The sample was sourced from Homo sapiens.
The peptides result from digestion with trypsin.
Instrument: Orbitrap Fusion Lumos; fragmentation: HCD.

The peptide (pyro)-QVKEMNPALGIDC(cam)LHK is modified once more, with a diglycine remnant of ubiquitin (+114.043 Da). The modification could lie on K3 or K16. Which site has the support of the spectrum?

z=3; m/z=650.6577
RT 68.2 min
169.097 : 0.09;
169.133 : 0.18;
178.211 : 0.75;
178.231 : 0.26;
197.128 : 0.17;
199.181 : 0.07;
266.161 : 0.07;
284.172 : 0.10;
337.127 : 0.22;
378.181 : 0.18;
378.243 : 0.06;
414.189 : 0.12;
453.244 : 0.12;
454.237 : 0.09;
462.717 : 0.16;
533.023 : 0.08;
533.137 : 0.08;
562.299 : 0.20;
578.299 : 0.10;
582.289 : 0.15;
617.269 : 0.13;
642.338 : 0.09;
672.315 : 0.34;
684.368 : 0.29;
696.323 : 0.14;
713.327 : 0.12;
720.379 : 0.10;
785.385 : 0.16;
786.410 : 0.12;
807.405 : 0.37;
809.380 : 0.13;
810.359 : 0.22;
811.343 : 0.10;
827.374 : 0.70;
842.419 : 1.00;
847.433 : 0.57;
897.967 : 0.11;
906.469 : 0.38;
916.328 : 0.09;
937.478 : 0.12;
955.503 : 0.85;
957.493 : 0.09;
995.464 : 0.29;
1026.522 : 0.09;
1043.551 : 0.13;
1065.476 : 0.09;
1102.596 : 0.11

The modified residue is K3: (pyro)-QVK(gg)EMNPALGIDC(cam)LHK. K3 fits b6+ at 827.374, y7+ at 842.419 and y8+ at 955.503; the alternative, K16, fails to.

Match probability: 99%
Matched peaks:
169.097: int. PA
266.161: y2-H2O+
284.172: y2+
414.189: b6++
453.244: b3+
462.717: b7++
562.299: y10++
582.289: b4+
617.269: int. K(gg)EMN
672.315: y5+
713.327: b5+
827.374: b6+
842.419: y7+
955.503: y8+
995.464: b8+